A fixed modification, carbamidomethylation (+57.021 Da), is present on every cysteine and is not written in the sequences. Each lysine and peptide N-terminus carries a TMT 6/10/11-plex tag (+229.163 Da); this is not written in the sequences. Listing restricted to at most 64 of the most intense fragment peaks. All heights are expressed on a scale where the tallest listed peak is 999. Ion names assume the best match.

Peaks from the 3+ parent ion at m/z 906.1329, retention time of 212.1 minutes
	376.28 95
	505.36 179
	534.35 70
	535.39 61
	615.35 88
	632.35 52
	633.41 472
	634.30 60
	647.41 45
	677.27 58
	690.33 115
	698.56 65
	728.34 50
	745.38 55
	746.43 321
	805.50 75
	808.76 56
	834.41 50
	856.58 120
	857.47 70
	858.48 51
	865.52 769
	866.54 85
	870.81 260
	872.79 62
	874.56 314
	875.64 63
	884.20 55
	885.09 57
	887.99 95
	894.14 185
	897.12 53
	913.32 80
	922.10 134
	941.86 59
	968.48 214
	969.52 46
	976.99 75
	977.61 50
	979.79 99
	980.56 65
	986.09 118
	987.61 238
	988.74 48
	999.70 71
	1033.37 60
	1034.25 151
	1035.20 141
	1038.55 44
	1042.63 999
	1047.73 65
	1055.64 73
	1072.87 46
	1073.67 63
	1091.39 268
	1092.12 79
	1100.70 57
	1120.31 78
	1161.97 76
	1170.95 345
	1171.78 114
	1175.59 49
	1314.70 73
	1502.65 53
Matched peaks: y1 (376.28) | y2 (505.36) | y3 (633.41) | y4 (746.43) | y5 (874.56) | y6 (987.61) | y7 (1100.70) | y11++ (745.38) | b4 (690.33) | b5 (805.50) | b6 (968.48) | b7 (1055.64) | b10 (1314.70) | b12 (1502.65) | b14++ (865.52) | b15++ (922.10) | b16++ (986.09) | b17++ (1042.63) | b19++ (1170.95) | y3-H2O (615.35) | b11-H2O++ (677.27) | b16-H2O++ (976.99) | b14-H2O++ or y5-H2O (856.58) | y3 M+1 (634.30) | y5 M+1 (875.64) | y6 M+1 (988.74)
Peptide: YSPIDYSDGSGMNLLQIQEK
Estimated probability: 99%
Modified residues: only the fixed ones
Molecular formula: C114[13C]8H192N26[15N]2O39S
Theoretical neutral mass: 2715.3831 Da
Mass error: -2.3 ppm
Share of listed intensity explained: 63%
Bonds covered: 14 of 19
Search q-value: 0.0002
Protein: Xylulose kinase (Xylb, Q3MIF4)
Protein's organism: Rattus norvegicus
Measured neutral mass: 2715.377 Da
Residues whose order the peaks leave open: Y1-I4, D8-G9, G11-M12

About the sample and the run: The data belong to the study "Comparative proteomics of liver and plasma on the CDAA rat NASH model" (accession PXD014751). Derived from Rattus norvegicus. Sample details: strain: Han Wistar (RjHan:WI); time: 12 weeks on diet; diet: CDAA and CSAA animals mixed in one TMT plex. The enzyme used for digestion was trypsin. The instrument in this experiment was Orbitrap Fusion Lumos; ions were fragmented by CID. Fragment tolerance: 0.5 m/z.